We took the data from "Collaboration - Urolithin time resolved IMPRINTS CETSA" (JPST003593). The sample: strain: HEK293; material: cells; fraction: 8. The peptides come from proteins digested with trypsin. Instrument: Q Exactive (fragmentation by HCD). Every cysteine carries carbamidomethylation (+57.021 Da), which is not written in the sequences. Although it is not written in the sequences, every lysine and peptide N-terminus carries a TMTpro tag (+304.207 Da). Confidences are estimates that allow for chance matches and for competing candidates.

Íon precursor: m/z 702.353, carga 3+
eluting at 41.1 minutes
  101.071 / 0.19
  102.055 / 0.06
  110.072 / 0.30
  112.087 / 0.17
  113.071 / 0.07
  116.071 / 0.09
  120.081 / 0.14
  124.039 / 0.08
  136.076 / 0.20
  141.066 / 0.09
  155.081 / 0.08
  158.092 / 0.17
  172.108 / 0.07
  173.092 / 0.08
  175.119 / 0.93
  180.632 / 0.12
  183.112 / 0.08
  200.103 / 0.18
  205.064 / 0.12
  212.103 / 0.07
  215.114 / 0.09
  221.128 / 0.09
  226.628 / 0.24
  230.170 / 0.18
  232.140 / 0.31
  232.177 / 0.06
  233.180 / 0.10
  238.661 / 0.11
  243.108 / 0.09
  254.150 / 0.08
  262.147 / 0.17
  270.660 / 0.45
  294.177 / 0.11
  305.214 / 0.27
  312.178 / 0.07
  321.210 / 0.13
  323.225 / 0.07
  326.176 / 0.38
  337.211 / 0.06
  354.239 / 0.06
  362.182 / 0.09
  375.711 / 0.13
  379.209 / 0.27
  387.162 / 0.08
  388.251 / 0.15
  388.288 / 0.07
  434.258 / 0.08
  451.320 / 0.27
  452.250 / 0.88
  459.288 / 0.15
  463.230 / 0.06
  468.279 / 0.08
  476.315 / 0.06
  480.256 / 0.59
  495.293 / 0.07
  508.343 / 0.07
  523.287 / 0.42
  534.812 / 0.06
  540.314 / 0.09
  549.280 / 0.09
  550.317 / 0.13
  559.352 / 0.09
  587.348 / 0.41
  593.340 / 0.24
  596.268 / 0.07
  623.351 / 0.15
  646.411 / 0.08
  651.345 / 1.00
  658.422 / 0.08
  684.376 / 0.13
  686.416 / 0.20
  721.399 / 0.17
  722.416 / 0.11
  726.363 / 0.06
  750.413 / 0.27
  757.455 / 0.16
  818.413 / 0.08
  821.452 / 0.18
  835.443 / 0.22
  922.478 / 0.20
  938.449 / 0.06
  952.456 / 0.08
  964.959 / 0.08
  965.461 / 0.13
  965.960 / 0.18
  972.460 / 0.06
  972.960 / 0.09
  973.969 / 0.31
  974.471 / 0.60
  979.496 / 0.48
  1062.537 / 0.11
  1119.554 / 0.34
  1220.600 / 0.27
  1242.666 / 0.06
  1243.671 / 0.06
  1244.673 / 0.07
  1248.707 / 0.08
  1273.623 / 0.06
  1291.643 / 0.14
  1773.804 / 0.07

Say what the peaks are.
y1 +R at 175.12, y2 +G at 232.14, y3 +F at 379.21, y4 +T at 480.26, y5 +I at 593.34, y6 +Q at 721.40, y7 +N at 835.44, y8 +S at 922.48, y9 +G at 979.50, b1 +M[+15.9949] at 452.25, b2 +A at 523.29, b3 +Q at 651.35, b4 +V at 750.41, b5 +A at 821.45, y1-NH3 at 158.09, y2-NH3 at 215.11, y3-NH3 at 362.18, y4-NH3 at 463.23, y7-NH3 at 818.41, y10-CH4SO at 1062.54, y11-CH4SO at 1119.55, y12-CH4SO at 1220.60, y13-CH4SO at 1291.64, b2-CH4SO at 459.29, b3-CH4SO at 587.35, b4-CH4SO at 686.42, b5-CH4SO at 757.46, a2 at 495.29, a3 at 623.35, a4 at 722.42, internal AT-H2O at 155.08, internal AQ-CO at 172.11, internal AT at 173.09, internal AQ at 200.10, internal GM[+15.9949] at 205.06, internal NQ at 243.11, internal GSNQ at 387.16, Q immonium at 101.07, R-NH3 immonium at 112.09, F immonium at 120.08, tag ion at 305.21

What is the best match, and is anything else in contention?
M[+15.9949]AQVATGM[+15.9949]GSNQITFGR, 99%

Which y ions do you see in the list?
y1, y2, y3, y4, y5, y6, y7, y8 and y9.

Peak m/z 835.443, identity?
m/z 835.443 is assigned as y7, that is, the last 7 residues (NQITFGR), charge 1+.